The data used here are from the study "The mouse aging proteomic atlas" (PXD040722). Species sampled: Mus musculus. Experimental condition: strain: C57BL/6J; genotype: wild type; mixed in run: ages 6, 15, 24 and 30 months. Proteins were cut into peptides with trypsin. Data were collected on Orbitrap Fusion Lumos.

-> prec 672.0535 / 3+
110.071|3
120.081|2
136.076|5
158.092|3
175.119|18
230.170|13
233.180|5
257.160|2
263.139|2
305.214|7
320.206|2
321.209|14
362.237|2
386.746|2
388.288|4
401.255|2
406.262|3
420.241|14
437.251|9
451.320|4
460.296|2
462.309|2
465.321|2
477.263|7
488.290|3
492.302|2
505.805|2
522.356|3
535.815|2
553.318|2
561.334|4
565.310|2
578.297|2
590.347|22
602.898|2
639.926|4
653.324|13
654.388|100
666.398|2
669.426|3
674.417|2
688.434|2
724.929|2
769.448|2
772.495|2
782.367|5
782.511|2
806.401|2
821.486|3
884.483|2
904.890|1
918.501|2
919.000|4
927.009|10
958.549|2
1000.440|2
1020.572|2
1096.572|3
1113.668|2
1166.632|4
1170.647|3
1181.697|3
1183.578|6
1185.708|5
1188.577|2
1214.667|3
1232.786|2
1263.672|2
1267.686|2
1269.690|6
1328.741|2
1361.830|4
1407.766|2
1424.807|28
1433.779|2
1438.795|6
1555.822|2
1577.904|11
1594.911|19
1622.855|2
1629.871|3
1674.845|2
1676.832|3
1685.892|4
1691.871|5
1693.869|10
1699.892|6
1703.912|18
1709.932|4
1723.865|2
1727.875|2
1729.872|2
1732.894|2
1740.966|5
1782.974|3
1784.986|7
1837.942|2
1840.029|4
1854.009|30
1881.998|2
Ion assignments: 175.12 (y1) | 437.25 (y3) | 653.32 (y5) | 782.37 (y6) | 1214.67 (y7) | 1424.81 (y9) | 769.45 (y10^2) | 1594.91 (y11) | 420.24 (b1) | 477.26 (b2) | 590.35 (b3) | 1232.79 (b6) | 1361.83 (b7) | 724.93 (b8^2) | 1577.90 (b9) | 1740.97 (b10) | 1840.03 (b11) | 158.09 (y1-NH3) | 257.16 (y2-NH3) | 136.08 (imm. Y) | 305.21 (cleaved tag)
Leading candidate: (+304.21)-DGLPLK(+304.21)ESEYVR (prob. 99%)
Mods: a TMTpro tag on the N-terminus and a TMTpro tag on K6
Precursor error: -0.3 ppm
Explained intensity: 32%
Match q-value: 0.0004
Neutral mass: 2013.139 Da